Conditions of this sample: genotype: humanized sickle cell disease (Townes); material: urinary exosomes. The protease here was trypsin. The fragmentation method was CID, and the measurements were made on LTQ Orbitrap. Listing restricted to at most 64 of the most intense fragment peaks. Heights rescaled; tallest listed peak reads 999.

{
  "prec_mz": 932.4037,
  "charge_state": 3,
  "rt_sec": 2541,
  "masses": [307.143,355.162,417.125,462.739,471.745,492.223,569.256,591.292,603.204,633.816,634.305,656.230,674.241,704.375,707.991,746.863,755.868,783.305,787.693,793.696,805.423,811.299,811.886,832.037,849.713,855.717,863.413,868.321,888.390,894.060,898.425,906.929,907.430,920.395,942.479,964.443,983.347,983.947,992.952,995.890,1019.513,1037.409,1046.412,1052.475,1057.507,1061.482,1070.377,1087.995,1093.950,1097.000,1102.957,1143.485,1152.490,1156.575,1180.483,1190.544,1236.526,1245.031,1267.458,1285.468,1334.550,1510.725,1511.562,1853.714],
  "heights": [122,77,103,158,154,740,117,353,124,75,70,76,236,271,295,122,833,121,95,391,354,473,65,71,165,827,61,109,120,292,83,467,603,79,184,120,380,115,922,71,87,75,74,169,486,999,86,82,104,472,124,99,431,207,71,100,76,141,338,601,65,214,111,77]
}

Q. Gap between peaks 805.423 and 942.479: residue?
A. Observed difference: 137.056. Matching residue: histidine (H). Residue mass: 137.059.

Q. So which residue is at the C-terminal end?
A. It is lysine (K).

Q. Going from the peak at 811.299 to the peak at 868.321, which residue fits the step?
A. gap=57.022; residue=glycine (G); residue mass=57.021

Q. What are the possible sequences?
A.
- DDADWAHGDSSQPEQVDHTLVGQC(+57.02)K (99%)

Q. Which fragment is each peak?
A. y2 307.143, int. QPE 355.162, b4 417.125, y8-18^2+ 462.739, y8^2+ 471.745, y4 492.223, int. PEQVD 569.256, y5 591.292, b5 603.204, y11-18^2+ 633.816, y11-17^2+ 634.305, b6-18 656.230, b6 674.241, y6 704.375, y13-18^2+ 746.863, y13^2+ 755.868, a7 783.305, y7 805.423, b7 811.299, y22^3+ 832.037, y23^3+ 855.717, y15^2+ 863.413, b8 868.321, y24^3+ 894.060, y16^2+ 906.929, y16^2+ isotope 907.430, y8 942.479, y17^2+ 964.443, b9 983.347, y18-18^2+ 983.947, y18^2+ 992.952, b18^2+ 995.890, b19-18^2+ 1037.409, b19^2+ 1046.412, y19-18^2+ 1052.475, y9 1057.507, y19^2+ 1061.482, b10 1070.377, y20-18^2+ 1087.995, b20-18^2+ 1093.950, y20^2+ 1097.000, b20^2+ 1102.957, b21-18^2+ 1143.485, b21^2+ 1152.490, y10 1156.575, b23-17^2+ 1236.526, b23^2+ 1245.031, b12-18 1267.458, b12 1285.468, y13 1510.725, b14 1511.562, b17 1853.714